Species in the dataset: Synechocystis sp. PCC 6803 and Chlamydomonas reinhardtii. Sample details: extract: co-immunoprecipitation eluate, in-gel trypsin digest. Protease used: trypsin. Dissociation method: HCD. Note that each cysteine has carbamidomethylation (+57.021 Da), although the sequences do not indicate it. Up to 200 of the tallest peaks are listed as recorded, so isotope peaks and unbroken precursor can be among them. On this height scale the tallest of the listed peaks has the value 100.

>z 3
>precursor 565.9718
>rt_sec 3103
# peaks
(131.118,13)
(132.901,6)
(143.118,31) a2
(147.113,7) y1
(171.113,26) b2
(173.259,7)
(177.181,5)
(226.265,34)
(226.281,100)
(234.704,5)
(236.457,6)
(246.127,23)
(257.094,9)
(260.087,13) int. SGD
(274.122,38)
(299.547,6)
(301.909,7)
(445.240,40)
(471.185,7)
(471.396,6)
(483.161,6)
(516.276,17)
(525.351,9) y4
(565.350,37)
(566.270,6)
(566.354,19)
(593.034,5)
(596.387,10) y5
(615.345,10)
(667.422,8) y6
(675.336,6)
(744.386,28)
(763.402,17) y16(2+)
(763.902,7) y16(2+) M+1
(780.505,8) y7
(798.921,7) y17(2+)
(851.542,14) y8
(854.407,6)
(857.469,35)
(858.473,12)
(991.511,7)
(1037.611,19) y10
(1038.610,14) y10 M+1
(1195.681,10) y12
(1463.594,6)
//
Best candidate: VASGDASAADALAAHLKK, high, 99%
Precursor mass error: -0.9 ppm
Share of listed intensity explained: 28%
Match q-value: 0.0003
Protein match: Elongation factor 3 (CHLRE_04g222700v5, A8ISZ1)
Position in protein: 36-53
Taxon: Chlamydomonas reinhardtii
Measured neutral mass: 1694.894 Da
Order not shown by the fragments: S3-A6, S7-A8, A9-D10, H15-K17